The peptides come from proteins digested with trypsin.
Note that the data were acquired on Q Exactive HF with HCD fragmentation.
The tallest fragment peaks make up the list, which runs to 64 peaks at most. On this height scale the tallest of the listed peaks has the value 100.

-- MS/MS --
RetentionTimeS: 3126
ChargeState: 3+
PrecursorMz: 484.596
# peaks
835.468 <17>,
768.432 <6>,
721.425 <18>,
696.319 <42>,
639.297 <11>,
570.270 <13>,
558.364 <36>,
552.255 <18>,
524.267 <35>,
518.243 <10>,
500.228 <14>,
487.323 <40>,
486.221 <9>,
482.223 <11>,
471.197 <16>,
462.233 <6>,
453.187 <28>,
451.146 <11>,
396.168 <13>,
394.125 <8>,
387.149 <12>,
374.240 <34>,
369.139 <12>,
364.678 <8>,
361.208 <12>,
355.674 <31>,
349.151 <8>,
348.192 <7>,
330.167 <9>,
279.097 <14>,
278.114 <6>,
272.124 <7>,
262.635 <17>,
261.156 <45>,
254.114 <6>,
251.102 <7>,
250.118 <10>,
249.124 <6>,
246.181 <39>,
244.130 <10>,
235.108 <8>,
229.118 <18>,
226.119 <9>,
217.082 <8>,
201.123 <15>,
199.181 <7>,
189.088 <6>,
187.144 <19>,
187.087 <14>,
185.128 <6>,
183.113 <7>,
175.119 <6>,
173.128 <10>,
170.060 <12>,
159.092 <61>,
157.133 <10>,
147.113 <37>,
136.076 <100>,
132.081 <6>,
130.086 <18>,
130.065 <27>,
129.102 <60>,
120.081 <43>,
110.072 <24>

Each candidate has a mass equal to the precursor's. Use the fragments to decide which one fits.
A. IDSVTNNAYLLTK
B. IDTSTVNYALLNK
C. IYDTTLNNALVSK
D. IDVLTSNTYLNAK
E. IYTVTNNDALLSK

Answer: B

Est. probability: 99%
Matched peaks:
136.076,immonium Y
129.102,y1-H2O
261.156,y2
487.323,y4
147.113,y1
558.364,y5
374.240,y3
229.118,b2
130.086,y1-NH3
721.425,y6
835.468,y7
201.123,a2
518.243,b5
244.130,y2-NH3
330.167,b3
349.151,internal NYA
348.192,internal YAL
462.233,internal NYAL
Looks chimeric with: EFHGVWGDYDVK, 3+, precursor 484.56. Ions: y2 246.181, y3 361.208, b4 471.197, b5 570.270, y5 639.297, y6 696.319